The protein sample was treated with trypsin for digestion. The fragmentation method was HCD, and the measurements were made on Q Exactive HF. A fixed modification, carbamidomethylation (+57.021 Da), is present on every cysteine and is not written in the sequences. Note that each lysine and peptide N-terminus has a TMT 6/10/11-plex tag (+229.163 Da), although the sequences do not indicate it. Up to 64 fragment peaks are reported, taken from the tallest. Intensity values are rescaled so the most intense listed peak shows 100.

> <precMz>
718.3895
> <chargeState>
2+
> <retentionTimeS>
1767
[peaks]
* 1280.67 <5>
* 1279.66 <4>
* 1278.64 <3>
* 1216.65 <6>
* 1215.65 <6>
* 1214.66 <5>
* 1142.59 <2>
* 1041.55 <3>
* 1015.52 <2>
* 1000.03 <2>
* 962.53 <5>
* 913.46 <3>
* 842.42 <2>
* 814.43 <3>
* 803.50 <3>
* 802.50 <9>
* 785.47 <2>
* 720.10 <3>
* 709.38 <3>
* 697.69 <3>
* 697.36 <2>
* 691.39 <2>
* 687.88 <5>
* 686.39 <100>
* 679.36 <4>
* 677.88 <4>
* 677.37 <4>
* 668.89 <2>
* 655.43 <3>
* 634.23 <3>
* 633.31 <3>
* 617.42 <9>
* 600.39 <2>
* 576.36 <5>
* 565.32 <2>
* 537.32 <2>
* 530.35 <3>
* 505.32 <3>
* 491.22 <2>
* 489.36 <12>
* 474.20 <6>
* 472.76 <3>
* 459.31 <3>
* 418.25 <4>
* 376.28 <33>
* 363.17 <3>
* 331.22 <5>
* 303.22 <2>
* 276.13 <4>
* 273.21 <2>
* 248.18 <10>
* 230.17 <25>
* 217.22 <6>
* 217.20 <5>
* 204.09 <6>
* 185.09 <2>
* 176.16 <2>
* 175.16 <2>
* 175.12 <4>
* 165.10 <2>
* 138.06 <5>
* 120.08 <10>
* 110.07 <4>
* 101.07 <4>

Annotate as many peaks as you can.
376.28 [y1+ +K], 331.22 [b1+ +T], 418.25 [b2+ +S], 565.32 [b3+ +F], 679.36 [b4+ +N], 842.42 [b5+ +Y], 913.46 [b6+ +A], 459.31 [y2-CH4SO+], 530.35 [y3-CH4SO+], 303.22 [a1+], 537.32 [a3+], 814.43 [a5+], 686.39 [prec-CH4SO++], 709.38 [prec-H2O++], 120.08 [imm. F], 230.17 [tag ion]

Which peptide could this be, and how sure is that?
{"TSFNYAM(+15.99)K": "confident, 99%"}

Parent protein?
NAD(P)H dehydrogenase [quinone] 1 (Nqo1, P05982), residues 16 to 23.

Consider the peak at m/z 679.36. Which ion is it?
The peak at m/z 679.36 is assigned to b4+, which represents the first 4 residues (TSFN), charge 1+.